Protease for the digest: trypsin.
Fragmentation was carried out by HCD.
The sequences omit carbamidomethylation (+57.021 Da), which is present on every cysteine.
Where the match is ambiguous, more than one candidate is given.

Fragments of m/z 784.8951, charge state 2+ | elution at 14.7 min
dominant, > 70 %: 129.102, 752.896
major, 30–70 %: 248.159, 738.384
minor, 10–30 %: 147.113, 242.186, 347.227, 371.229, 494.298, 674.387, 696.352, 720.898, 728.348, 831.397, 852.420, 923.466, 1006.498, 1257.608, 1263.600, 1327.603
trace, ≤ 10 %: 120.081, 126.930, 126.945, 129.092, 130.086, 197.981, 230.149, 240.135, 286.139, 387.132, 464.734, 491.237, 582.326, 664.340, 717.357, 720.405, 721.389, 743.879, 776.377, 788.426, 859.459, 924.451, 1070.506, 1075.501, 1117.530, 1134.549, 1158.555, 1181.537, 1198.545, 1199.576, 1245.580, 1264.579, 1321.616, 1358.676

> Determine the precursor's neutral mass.
Using (m/z − 1.00728) × 2, the mass is 1567.776 Da.

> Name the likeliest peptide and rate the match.
LKEQM[Oxidation]ANPM[Oxidation]FVTK
Estimated probability: 99%

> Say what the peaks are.
120.08: imm. F, 129.10: y1-H2O, 130.09: y1-NH3, 147.11: y1, 230.15: y2-H2O, 242.19: b2, 248.16: y2, 347.23: y3, 371.23: b3, 464.73: b8++, 494.30: y4, 582.33: b5-CH4SO, 674.39: y6-CH4SO, 696.35: y12-CH4SO++, 717.36: b6, 728.35: y12++, 738.38: y6, 752.90: p-CH4SO++, 776.38: p-NH3++, 788.43: y7-CH4SO, 831.40: b7, 852.42: y7, 859.46: y8-CH4SO, 923.47: y8, 1006.50: y9-CH4SO, 1070.51: y9, 1075.50: b9, 1158.56: b10-CH4SO, 1181.54: y10-NH3, 1198.55: y10, 1263.60: y11-CH4SO, 1321.62: b11, 1327.60: y11, 1358.68: b12-CH4SO

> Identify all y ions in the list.
y1, y2, y3, y4, y6, y7, y8, y9, y10, y11 and y12.

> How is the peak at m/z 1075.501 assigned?
The identity of the m/z 1075.501 peak is b9: the first 9 residues (LKEQMANPM), charge 1+.